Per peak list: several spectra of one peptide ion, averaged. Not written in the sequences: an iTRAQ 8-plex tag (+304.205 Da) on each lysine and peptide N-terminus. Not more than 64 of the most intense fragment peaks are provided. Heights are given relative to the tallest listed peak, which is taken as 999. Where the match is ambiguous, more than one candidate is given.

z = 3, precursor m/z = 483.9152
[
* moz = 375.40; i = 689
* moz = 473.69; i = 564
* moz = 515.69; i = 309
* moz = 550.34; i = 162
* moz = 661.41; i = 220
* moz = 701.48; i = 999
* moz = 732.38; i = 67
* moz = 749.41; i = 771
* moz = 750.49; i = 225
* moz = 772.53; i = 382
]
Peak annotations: y6+ at 749.41 | y6++ at 375.40 | b4+ at 701.48 | b5+ +A at 772.53 | b7++ +EE at 515.69 | y5-NH3+ at 661.41 | y6-NH3+ at 732.38 | y6+ isotope at 750.49
Candidate: EGPLAEENMR, 0.60; something else, 0.40

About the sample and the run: Organism of origin: Arabidopsis thaliana. Ion dissociation was performed by CID. Fragment tolerance: 0.5 m/z.